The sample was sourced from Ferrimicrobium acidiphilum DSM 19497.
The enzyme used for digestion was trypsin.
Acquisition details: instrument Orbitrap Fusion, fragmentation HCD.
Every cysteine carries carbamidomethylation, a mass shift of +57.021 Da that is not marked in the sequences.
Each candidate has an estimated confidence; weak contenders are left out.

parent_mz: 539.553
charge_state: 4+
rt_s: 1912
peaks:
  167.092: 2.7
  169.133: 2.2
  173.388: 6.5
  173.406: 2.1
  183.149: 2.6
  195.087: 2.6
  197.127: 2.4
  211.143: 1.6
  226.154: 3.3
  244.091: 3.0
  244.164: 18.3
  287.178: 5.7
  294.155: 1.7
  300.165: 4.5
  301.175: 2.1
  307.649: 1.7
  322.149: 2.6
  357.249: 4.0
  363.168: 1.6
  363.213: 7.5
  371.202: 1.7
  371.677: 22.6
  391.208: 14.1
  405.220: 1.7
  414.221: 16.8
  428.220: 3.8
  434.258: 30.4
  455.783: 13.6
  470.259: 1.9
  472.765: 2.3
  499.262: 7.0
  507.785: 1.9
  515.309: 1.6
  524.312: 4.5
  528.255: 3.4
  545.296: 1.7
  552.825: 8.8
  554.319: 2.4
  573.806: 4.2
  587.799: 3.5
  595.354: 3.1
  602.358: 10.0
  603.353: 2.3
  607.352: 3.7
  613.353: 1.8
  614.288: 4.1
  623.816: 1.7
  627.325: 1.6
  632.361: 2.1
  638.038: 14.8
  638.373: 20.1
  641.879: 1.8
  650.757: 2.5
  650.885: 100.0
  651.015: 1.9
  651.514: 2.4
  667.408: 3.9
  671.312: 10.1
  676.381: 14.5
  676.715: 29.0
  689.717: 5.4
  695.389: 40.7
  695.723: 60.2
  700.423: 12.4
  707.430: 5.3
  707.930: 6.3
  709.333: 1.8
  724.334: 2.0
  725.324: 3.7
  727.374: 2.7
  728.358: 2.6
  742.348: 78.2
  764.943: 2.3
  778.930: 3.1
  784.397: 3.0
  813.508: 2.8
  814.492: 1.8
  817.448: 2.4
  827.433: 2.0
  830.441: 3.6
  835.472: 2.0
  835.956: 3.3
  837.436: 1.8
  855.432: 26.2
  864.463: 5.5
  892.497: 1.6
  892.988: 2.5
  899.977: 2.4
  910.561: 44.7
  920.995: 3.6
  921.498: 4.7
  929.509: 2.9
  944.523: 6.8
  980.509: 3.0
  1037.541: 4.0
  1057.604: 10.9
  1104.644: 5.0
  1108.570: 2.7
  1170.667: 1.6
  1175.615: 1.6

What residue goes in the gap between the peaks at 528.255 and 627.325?
For a gap of 99.070, the match is valine (V), with residue mass 99.068.

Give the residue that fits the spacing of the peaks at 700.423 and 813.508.
The step is 113.085; leucine or isoleucine (L/I) has residue mass 113.084 and matches it.

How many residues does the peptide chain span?
The peptide is 20 residues long.

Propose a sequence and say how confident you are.
AGDQRVDIPVGHPITIELPK (confidence 0.99)

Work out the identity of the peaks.
244.164 y2; 357.249 y3; 700.423 y6; 813.508 y7; 910.561 y8; 455.783 y8^2; 524.312 y9^2; 1104.644 y10; 552.825 y10^2; 602.358 y11^2; 650.885 y12^2; 434.258 y12^3; 707.430 y13^2; 764.943 y14^2; 595.354 y16^3; 638.038 y17^3; 676.381 y18^3; 695.389 y19^3; 244.091 b3; 528.255 b5; 627.325 b6; 742.348 b7; 371.677 b7^2; 855.432 b8; 428.220 b8^2; 1108.570 b11; 899.977 b17^2; 226.154 y2-H2O; 515.309 y9-H2O^2; 641.879 y12-H2O^2; 724.334 b7-H2O; 725.324 b7-NH3; 363.168 b7-NH3^2; 827.433 a8; 167.092 int GH-CO; 169.133 int PV-CO; 183.149 int IP-CO; 195.087 int GH; 197.127 int PV; 211.143 int IP; 294.155 int VGH; 371.202 int RVD; 391.208 int PVGH; 499.262 int DQRV; 554.319 int PITIE; 638.373 y17^3 M+1; 676.715 y18^3 M+1; 695.723 y19^3 M+1; 707.930 y13^2 M+1

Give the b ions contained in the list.
b3, b5, b6, b7, b8, b11 and b17.

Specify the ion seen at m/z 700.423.
Ion y6 is the peak at m/z 700.423: the last 6 residues (TIELPK), charge 1+.

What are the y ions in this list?
y2, y3, y6, y7, y8, y9, y10, y11, y12, y13, y14, y16, y17, y18 and y19.

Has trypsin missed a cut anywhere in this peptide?
missed=1; after R5.